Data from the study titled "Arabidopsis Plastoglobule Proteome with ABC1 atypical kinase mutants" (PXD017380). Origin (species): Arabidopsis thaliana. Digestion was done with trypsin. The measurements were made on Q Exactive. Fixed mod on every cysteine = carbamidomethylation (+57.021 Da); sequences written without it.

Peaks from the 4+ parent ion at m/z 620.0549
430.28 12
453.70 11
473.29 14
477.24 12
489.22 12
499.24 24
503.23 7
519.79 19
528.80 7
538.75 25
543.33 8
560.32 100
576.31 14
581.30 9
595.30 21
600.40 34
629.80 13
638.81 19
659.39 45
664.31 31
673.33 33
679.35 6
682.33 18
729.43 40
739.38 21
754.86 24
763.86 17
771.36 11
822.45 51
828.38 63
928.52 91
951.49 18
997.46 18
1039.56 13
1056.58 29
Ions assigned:
- b9(2+), 453.70
- y4, 473.29
- b10(2+), 489.22
- b11(2+), 538.75
- y5, 560.32
- b12(2+), 595.30
- b13-H2O(2+), 629.80
- b13(2+), 638.81
- y6, 659.39
- b14-H2O(2+), 673.33
- b14(2+), 682.33
- b15-H2O(2+), 754.86
- b15(2+), 763.86
- y7, 822.45
- b16(2+), 828.38
- y8, 951.49
Candidate peptides:
1. APM(+15.99)GTGTHHAVLSSYEYVSQGLR (fair, 75%)
2. APMGTGTH(+15.99)HAVLSSYEYVSQGLR (speculative, 10%)
3. APMGTGTHH(+15.99)AVLSSYEYVSQGLR (speculative, 10%)
4. AP(+15.99)MGTGTHHAVLSSYEYVSQGLR (speculative, 5%)
Precursor neutral mass: 2476.190 Da